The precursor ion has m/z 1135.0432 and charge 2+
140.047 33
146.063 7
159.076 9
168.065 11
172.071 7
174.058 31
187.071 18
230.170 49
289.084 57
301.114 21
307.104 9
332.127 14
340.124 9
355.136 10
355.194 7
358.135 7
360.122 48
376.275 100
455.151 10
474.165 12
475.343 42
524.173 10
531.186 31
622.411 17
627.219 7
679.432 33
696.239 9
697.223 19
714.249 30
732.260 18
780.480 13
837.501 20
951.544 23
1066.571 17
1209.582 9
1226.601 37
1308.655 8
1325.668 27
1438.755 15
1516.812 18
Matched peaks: 376.275 is y1+ +K[TMT6plex], 475.343 is y2+ +V, 622.411 is y3+ +F, 679.432 is y4+ +G, 780.480 is y5+ +T, 837.501 is y6+ +G, 951.544 is y7+ +N, 1066.571 is y8+ +D, 1226.601 is y9+ +C[Carbamidomethyl], 1325.668 is y10+ +V, 1438.755 is y11+ +I, 174.058 is b1+ +[Acetyl]-M, 289.084 is b2+ +D, 360.122 is b3+ +A, 474.165 is b4+ +N, 531.186 is b5+ +G, 732.260 is b7+ +NS, 1209.582 is y9-NH3+, 627.219 is b6-H2O+, 714.249 is b7-H2O+, 146.063 is a1+, 332.127 is a3+, 159.076 is internal-GT, 172.071 is internal-NG, 187.071 is internal-DA, 301.114 is internal-DAN, 358.135 is internal-DANG, 230.170 is cleaved tag
Possible peptides:
- [Acetyl]-MDANGNSVIVC[Carbamidomethyl]DNGTGFVK[TMT6plex] [high]
Molecular formula: C92[13C]4H154N25[15N]O33S2
Theoretical neutral mass: 2268.0718 Da
Error: +0.0 ppm
Matched intensity: 82%
Backbone bonds with an ion: 17 of 18
Species: Nematostella vectensis
Neutral mass: 2268.072 Da
Residues whose order the peaks leave open: N6-S7

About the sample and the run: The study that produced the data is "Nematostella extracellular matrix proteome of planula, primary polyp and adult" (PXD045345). Sampled organism(s): Nematostella vectensis. Recorded for this sample: material: decellularized mesoglea (extracellular matrix). Cleaved with trypsin. The mass spectrometer was Q Exactive.